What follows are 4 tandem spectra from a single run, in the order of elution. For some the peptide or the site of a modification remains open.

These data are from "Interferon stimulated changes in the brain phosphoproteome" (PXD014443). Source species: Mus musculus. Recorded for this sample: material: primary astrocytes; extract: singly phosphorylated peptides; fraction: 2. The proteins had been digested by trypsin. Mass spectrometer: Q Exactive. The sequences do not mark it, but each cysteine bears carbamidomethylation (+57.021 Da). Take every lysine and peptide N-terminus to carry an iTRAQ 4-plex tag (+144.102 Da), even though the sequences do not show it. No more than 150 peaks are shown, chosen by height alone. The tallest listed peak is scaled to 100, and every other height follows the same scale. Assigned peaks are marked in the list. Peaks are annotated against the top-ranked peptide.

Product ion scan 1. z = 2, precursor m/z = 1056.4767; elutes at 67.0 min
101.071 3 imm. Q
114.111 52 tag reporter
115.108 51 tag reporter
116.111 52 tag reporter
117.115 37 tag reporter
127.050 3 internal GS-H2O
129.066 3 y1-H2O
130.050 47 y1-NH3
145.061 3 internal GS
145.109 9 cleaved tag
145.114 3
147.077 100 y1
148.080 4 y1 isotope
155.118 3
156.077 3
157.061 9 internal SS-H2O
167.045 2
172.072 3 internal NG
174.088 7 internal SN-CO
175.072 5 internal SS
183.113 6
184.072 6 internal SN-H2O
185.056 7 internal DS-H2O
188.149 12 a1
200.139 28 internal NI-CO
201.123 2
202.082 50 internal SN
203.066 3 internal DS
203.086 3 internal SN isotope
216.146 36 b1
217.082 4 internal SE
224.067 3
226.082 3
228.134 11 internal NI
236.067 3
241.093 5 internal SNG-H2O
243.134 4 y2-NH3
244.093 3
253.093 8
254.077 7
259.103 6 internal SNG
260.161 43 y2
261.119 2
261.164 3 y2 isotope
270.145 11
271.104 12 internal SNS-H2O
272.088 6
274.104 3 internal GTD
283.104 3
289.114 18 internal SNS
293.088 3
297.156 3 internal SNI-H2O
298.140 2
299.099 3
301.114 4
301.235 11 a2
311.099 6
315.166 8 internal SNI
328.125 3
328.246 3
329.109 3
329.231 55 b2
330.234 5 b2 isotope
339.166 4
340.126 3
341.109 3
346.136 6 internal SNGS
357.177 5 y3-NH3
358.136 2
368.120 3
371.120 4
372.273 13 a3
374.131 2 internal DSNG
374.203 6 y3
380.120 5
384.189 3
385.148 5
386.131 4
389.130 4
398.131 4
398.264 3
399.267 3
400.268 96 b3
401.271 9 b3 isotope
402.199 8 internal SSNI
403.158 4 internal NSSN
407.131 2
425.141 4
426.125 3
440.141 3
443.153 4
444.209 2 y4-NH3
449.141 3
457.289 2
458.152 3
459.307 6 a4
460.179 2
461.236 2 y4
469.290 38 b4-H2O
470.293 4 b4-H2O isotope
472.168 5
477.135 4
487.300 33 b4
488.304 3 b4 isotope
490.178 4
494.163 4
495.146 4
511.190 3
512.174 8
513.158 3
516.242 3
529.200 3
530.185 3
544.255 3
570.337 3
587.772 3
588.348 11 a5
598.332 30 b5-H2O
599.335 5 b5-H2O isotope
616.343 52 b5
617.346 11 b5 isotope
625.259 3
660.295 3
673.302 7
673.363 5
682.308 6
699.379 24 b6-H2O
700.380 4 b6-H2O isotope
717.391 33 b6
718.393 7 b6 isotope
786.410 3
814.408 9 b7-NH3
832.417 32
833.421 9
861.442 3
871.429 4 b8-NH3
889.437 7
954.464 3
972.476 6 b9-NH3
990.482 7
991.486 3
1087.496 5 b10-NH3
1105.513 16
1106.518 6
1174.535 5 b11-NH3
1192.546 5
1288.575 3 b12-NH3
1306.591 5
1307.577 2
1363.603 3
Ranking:
1) ALASETNGTDSNGSNSSNIQ at M+1, 0.80
Measured neutral mass: 2110.939 Da (M+1 peak)

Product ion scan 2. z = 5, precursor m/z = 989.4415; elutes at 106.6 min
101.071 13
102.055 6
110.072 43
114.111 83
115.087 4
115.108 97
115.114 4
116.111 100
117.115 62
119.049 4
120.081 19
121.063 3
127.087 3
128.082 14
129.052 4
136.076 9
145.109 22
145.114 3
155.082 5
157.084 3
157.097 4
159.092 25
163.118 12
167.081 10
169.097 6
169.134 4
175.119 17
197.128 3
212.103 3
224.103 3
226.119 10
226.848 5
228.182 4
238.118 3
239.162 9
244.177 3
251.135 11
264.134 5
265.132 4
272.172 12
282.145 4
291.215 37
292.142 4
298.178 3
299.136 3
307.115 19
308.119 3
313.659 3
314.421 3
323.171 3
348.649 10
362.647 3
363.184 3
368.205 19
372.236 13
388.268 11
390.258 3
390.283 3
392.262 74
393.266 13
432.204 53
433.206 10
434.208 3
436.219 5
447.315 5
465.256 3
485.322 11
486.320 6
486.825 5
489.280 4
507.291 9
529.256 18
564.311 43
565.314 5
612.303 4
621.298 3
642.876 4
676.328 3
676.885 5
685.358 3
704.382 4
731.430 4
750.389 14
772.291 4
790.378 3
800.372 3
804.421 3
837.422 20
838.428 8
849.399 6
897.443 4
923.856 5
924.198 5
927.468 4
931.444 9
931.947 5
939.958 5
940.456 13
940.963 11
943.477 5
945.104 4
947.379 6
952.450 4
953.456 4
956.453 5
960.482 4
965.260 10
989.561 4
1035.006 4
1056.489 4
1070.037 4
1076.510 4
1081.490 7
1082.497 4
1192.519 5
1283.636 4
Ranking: no peptide assigned
Measured neutral mass: 4942.171 Da

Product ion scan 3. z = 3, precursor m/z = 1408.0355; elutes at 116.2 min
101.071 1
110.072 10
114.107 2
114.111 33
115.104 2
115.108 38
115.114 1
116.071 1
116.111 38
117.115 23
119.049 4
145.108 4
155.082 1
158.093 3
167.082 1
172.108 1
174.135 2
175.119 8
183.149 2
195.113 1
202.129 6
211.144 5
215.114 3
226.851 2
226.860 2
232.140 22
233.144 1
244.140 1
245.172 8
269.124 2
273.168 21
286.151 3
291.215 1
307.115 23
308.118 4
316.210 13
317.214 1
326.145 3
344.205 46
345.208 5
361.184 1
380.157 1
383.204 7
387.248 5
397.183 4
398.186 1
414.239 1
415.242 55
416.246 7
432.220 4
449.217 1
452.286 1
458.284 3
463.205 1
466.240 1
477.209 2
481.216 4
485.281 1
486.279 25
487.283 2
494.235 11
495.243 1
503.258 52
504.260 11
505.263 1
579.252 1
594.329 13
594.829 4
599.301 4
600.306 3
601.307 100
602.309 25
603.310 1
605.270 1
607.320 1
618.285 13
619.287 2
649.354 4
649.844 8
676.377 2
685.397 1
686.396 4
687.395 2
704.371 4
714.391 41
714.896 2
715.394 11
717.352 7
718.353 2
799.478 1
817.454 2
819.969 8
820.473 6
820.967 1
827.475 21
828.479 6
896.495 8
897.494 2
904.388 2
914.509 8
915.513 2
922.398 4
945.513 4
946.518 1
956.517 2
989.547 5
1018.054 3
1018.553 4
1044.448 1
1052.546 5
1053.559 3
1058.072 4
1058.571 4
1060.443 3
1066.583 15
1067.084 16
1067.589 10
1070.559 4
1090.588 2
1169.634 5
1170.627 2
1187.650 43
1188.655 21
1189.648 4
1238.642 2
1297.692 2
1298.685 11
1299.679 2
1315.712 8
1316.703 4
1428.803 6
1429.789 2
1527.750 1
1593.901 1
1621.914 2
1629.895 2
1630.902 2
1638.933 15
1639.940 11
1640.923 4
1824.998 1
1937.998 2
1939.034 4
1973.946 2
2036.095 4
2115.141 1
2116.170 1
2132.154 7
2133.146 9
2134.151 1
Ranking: unknown
Measured neutral mass: 4221.085 Da

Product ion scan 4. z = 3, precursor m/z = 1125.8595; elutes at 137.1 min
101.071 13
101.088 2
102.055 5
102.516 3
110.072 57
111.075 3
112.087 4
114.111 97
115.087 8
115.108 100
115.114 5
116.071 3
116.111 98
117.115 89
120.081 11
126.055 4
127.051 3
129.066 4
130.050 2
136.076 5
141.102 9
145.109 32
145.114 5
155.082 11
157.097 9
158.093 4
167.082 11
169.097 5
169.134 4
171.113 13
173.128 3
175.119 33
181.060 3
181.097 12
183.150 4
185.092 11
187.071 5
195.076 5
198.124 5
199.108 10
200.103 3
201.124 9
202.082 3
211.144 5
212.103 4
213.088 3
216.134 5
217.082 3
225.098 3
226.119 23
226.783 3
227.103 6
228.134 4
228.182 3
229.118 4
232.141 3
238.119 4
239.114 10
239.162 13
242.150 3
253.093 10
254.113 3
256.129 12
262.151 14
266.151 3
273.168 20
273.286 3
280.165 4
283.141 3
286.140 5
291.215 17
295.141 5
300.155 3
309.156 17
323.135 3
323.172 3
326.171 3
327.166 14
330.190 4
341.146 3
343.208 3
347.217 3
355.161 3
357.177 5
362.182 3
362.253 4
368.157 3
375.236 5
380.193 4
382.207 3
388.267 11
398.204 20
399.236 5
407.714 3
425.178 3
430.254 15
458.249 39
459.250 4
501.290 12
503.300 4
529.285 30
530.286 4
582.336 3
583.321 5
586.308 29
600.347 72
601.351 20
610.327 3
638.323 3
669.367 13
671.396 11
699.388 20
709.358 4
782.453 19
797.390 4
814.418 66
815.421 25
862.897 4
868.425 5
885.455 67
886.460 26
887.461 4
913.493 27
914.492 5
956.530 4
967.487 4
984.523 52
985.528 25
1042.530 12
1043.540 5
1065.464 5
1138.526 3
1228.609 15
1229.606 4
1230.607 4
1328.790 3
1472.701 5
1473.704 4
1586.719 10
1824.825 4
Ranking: no confident match
Measured neutral mass: 3374.557 Da